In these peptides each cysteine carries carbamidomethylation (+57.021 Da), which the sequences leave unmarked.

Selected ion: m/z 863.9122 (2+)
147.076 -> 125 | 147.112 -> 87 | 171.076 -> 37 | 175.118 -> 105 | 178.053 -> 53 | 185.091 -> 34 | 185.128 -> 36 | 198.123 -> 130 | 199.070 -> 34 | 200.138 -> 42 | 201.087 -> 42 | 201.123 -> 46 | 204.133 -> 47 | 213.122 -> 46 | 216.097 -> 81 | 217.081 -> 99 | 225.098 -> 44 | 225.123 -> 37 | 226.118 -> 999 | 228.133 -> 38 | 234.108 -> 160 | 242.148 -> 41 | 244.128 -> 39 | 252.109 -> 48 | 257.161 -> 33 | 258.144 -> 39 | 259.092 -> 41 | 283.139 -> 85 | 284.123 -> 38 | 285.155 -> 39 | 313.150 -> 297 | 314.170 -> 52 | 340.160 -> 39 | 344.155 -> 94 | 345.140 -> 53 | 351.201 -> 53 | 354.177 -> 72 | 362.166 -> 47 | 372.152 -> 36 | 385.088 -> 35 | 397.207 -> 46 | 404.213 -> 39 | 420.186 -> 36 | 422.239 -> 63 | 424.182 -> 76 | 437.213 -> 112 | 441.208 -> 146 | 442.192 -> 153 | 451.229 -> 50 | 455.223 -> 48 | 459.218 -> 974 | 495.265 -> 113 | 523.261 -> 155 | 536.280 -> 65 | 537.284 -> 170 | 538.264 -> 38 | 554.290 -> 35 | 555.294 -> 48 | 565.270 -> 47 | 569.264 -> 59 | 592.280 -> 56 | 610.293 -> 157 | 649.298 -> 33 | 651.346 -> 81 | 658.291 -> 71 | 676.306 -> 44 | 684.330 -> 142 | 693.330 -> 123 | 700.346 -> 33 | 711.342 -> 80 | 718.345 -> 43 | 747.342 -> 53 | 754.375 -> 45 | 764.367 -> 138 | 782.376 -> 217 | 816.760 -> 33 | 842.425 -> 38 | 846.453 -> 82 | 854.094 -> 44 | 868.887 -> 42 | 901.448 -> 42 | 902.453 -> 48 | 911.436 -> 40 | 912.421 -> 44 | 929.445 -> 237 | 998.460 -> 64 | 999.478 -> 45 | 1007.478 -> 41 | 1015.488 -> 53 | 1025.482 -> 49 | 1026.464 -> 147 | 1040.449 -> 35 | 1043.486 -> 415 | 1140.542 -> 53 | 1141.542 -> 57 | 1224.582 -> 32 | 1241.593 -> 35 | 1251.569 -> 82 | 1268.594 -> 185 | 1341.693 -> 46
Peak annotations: 147.076 y1 +Q, 234.108 y2 +S, 362.166 y3 +Q, 459.218 y4 +P, 684.330 y6 +PQ, 523.261 b5, 610.293 b6 +S, 711.342 b7 +T, 782.376 b8 +A, 929.445 b9 +F, 1043.486 b10 +N, 1140.542 b11 +P, 1268.594 b12 +Q, 216.097 y2-H2O, 217.081 y2-NH3, 344.155 y3-H2O, 345.140 y3-NH3, 441.208 y4-H2O, 442.192 y4-NH3, 569.264 y5-H2O, 998.460 y9-H2O, 592.280 b6-H2O, 693.330 b7-H2O, 764.367 b8-H2O, 911.436 b9-H2O, 912.421 b9-NH3, 1025.482 b10-H2O, 1026.464 b10-NH3, 1251.569 b12-NH3, 495.265 a5, 901.448 a9, 1015.488 a10, 198.123 int(PQ-CO), 200.138 int(LN-CO), 201.123 int(SL), 225.098 int(HS), 226.118 int(PQ), 228.133 int(LN), 252.109 int(NH), 313.150 int(PQS), 340.160 int(NPQ), 354.177 int(QPQ), 437.213 int(NPQP), 451.229 int(PQPQ), 538.264 int(PQPQS), 902.453 a9+i, 1141.542 b11+i
Call: ASLNHSTAFNPQPQSQ (confidence 99%)
Molecular formula: C73H111N23O26
Calculated mass: 1725.8071 Da
Share of listed intensity explained: 72%
Source protein: Runt-related transcription factor 1 (RUNX1, Q01196)
Residues: 224-239
Protein's organism: Homo sapiens
Termini: one end was not made by the enzyme

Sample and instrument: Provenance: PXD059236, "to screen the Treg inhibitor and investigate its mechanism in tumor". The material is from Homo sapiens. Conditions of this sample: strain: HEK293T expressing RUNX1-Clu-Myc; genotype: overexpression of RUNX1-Clu-Myc; treatment: MG132 then Lanatoside C; dose: MG132 5 µM; time: MG132 1 h, then Lanatoside C 6 h. The proteins underwent trypsin digestion. Mass spectrometer: Orbitrap Fusion Lumos. Fragmentation method: HCD.